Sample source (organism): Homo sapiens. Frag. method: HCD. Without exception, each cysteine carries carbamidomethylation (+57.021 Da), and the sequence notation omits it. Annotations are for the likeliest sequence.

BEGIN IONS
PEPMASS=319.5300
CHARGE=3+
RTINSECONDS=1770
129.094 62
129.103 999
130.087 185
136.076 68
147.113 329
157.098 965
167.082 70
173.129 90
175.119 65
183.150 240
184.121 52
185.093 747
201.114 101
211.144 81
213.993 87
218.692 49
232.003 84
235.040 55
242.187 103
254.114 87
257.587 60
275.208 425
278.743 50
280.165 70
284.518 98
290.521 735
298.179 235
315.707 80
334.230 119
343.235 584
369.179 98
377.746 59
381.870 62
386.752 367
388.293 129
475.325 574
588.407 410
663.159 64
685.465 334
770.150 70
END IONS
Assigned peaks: y(1)-H2O = 129.103, a(2) = 157.098, b(2) = 185.093, y(8)^3 = 290.521, y(6)^2 = 343.235, y(4) = 475.325, y(2) = 275.208, y(5) = 588.407, y(7)^2 = 386.752, y(6) = 685.465, y(1) = 147.113, int(PL-CO) = 183.150, int(SPL) = 298.179, y(1)-NH3 = 130.087, y(3) = 388.293, y(6)-H2O^2 = 334.230, int(IK) = 242.187, b(4) = 369.179, b(3)-H2O = 254.114, int(PL) = 211.144, int(SPL-H2O) = 280.165, b(2)-H2O = 167.082, y(7)-H2O^2 = 377.746
Interpretation: SPSPLSIKK [90%]
Modifications: none; Formula: C43H77N11O13; Calculated mass: 955.5702 Da; Precursor mass error: -2.2 ppm; Explained intensity: 87%; Bond coverage: 8 of 8